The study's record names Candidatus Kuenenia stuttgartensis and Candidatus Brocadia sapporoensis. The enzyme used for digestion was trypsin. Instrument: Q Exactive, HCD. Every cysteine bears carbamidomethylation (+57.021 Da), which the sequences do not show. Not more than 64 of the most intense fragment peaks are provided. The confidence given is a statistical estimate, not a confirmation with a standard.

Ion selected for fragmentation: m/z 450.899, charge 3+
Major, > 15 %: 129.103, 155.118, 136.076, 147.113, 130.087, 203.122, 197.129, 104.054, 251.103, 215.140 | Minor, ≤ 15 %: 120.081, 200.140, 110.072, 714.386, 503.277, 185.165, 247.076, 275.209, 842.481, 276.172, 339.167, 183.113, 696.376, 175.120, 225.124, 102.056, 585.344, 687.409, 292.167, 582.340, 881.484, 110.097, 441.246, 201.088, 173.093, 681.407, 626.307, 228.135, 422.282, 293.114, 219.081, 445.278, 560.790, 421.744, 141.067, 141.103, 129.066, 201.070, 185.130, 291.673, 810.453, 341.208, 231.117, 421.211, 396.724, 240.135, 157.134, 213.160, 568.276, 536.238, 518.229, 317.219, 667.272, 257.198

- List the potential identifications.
  VMDYKEYFKK
P(correct): 0.99

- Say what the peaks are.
  102.056 is imm E, 104.054 is imm M, 120.081 is imm F, 129.103 is y1-H2O, 130.087 is y1-NH3, 136.076 is imm Y, 147.113 is y1, 203.122 is a2, 231.117 is b2, 257.198 is y2-H2O, 275.209 is y2, 421.211 is internal-YKE, 421.744 is y6 2+, 422.282 is y3, 503.277 is y7 2+, 536.238 is internal-DYKE, 560.790 is y8 2+, 568.276 is internal-KEYF, 585.344 is y4, 626.307 is y9 2+, 696.376 is y5-H2O, 714.386 is y5, 842.481 is y6

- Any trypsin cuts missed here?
  Count: 2. Location: after K5 and K9.

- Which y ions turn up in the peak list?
  y1, y2, y3, y4, y5, y6, y7, y8 and y9.

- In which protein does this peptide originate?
  Hypothetical (Triheme) protein (KsCSTR_28140, Q1Q0T9, Kuenenia stuttgartiensis), residues 185 to 194.